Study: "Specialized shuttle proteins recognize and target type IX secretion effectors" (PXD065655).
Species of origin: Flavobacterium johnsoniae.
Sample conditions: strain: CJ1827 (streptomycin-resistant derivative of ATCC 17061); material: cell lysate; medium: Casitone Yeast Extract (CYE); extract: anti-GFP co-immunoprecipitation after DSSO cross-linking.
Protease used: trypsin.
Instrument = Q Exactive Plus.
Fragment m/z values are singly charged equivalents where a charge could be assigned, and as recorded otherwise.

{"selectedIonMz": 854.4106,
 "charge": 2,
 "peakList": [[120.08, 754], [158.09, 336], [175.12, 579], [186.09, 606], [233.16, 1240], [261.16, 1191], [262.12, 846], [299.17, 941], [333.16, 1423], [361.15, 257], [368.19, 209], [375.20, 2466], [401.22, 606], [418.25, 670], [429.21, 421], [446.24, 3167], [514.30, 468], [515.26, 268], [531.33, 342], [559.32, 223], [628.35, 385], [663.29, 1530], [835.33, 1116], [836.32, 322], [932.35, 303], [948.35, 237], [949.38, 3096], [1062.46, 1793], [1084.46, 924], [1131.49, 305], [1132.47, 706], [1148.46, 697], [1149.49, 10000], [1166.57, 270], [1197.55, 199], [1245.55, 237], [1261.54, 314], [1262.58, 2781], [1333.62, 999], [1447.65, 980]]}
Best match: IFNAISLNGDNMNER 99%
Elemental formula: C71H114N22O25S | Calculated monoisotopic mass: 1706.8046 Da | Matched intensity: 89% | Bond coverage: 9 of 14 | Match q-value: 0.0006 | Source protein: Conserved repeat domain protein (Fjoh_3952, A5FCV7) | Location: 3095-3109 | Species: Flavobacterium johnsoniae | Neutral mass: 1706.807 Da | Residues whose order the peaks leave open: I1-F2, G9-D10, N11-E14
Identified fragments:
immonium F: 120.08
y1-NH3: 158.09
y1: 175.12
int(NA): 186.09
a2: 233.16
b2: 261.16
int(FN): 262.12
int(NAI): 299.17
int(FNA): 333.16
b3: 375.20
a4: 418.25
b4-NH3: 429.21
b4: 446.24
a5: 531.33
b5: 559.32
b6-H2O: 628.35
y5: 663.29
y7: 835.33
y8-NH3: 932.35
y8: 949.38
y9: 1062.46
y10-H2O: 1131.49
y10-NH3: 1132.47
y10: 1149.49
y11-NH3: 1245.55
y11: 1262.58
y12: 1333.62
y13: 1447.65